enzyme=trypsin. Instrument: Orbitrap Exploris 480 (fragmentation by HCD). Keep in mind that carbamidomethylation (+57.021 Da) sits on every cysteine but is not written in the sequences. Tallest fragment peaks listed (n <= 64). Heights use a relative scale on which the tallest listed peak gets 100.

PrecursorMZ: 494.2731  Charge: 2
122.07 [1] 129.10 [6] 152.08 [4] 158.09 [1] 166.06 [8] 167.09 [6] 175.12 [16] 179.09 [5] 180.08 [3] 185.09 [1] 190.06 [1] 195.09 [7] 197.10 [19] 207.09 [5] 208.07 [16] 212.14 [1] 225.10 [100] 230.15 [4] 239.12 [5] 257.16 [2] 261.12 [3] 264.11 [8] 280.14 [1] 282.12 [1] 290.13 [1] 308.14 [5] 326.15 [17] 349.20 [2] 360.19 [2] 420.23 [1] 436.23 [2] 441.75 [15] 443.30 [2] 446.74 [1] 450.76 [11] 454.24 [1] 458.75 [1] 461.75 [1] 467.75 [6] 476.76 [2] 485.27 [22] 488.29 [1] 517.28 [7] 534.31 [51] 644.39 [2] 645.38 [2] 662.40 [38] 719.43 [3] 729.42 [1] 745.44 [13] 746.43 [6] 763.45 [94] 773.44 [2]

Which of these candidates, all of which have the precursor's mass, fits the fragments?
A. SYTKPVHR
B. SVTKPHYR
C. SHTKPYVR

C = SHTKPYVR. In terms of matched b and y ions, the counts are 2 for A, 2 for B and 8 for C.

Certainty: confident, 99%
Assigned peaks: b2 at 225.10; y6 at 763.45; y4 at 534.31; y5 at 662.40; p-H2O++ at 485.27; a2 at 197.10; b3 at 326.15; y1 at 175.12; y7-H2O++ at 441.75; y6-H2O at 745.44; y7++ at 450.76; y4-NH3 at 517.28; HT internal at 239.12; b3-H2O at 308.14; b2-H2O at 207.09; TK internal at 230.15; PY internal at 261.12; y5-NH3 at 645.38; PYV internal at 360.19; b4-H2O at 436.23; y2-NH3 at 257.16; y1-NH3 at 158.09; b4 at 454.24; y3-NH3 at 420.23; TK-H2O internal at 212.14; KPYV internal at 488.29